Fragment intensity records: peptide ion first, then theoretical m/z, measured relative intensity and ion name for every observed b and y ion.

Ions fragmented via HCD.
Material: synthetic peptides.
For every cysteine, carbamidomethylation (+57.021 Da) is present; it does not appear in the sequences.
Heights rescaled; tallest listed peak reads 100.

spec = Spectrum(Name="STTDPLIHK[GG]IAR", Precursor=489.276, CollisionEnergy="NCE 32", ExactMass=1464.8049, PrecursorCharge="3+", productMz=[175.119, 189.087, 246.156, 359.240, 369.722, 426.264, 482.806, 531.333, 554.293, 588.846, 601.378, 639.370, 689.894, 738.437, 851.521, 964.605, 1061.658], rel=[5, 17, 4, 8, 11, 10, 5, 100, 2, 14, 19, 16, 2, 43, 20, 6, 6], ion=["y1", "b2", "y2", "y3", "y5++", "y6++", "y7++", "y8++", "b9++", "y9++", "y4", "y10++", "y11++", "y5", "y6", "y7", "y8"])

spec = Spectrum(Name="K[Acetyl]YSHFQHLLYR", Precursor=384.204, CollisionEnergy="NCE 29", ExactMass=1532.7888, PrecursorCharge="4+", productMz=[175.119, 338.182, 351.208, 371.870, 400.881, 451.266, 455.235, 485.730, 488.772, 557.301, 564.350, 600.817, 701.409, 829.468, 833.394, 976.536], rel=[29, 57, 24, 19, 23, 100, 29, 8, 28, 19, 38, 9, 15, 15, 17, 7], ion=["y1", "y2", "y5++", "y8+++", "y9+++", "y3", "y10+++", "b7++", "y7++", "y8++", "y4", "y9++", "y5", "y6", "b6", "y7"])

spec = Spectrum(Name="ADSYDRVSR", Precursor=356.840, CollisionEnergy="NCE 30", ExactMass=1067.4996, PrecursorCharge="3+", productMz=[175.119, 187.071, 259.164, 262.151, 316.677, 361.219, 398.209, 441.725, 499.239], rel=[25, 8, 25, 6, 7, 7, 10, 100, 55], ion=["y1", "b2", "y4++", "y2", "y5++", "y3", "y6++", "y7++", "y8++"])

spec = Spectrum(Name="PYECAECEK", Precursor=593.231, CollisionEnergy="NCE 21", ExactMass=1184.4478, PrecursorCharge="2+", productMz=[261.123, 796.296, 925.339, 1088.402], rel=[67, 33, 100, 33], ion=["b2", "y6", "y7", "y8"])

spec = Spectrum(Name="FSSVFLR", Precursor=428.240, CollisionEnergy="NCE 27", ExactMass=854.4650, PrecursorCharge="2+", productMz=[175.119, 235.108, 288.203, 322.140, 421.208, 435.271, 534.340, 621.372, 708.404], rel=[8, 19, 5, 2, 1, 39, 27, 100, 80], ion=["y1", "b2", "y2", "b3", "b4", "y3", "y4", "y5", "y6"])